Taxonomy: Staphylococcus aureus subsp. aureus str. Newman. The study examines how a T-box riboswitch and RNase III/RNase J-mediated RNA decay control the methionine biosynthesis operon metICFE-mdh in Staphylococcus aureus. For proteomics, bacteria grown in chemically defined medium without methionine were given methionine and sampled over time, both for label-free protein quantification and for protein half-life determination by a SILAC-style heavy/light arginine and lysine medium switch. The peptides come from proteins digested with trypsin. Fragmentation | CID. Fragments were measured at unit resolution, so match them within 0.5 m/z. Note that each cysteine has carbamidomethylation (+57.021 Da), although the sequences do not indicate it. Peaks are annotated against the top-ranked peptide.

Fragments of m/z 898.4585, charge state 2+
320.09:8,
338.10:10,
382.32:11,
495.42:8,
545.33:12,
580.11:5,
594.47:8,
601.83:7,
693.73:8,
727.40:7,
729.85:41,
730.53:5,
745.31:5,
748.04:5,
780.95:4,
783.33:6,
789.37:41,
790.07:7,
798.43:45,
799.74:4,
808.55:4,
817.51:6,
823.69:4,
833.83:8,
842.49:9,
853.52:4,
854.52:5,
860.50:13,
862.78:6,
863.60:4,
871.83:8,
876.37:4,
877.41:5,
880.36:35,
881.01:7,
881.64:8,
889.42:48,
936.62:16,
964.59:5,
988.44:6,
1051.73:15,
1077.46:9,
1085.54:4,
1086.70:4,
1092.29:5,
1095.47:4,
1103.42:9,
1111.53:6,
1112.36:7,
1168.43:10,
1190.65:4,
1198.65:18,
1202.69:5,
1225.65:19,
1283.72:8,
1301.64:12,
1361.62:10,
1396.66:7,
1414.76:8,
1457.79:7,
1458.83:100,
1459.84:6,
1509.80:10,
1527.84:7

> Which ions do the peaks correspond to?
382.32  y4+
495.42  y5+ +I
594.47  y6+ +V
693.73  y7+ +V
808.55  y8+ +D
936.62  y9+ +Q
1051.73  y10+ +D
1198.65  y11+ +F
1361.62  y12+ +Y
1458.83  y13+ +P
729.85  y13++
798.43  y14++ +H
338.10  b3+ +EAH
745.31  b6+ +PYF
860.50  b7+ +D
988.44  b8+ +Q
1103.42  b9+ +D
1202.69  b10+ +V
601.83  b10++
1301.64  b11+ +V
1414.76  b12+ +I
1527.84  b13+ +I
789.37  y14-H2O++
320.09  b3-H2O+
727.40  b6-H2O+
842.49  b7-H2O+
1085.54  b9-H2O+
1283.72  b11-H2O+
1396.66  b12-H2O+
1509.80  b13-H2O+
889.42  p-H2O++
1459.84  y13+ 13C

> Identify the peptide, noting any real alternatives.
EAHPYFDQDVVIIGGK(+8.01) (0.99)

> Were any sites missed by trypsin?
No missed sites.

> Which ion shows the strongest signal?
At m/z 1458.83: y13+, corresponding to the last 13 residues (PYFDQDVVIIGGK), charge 1+.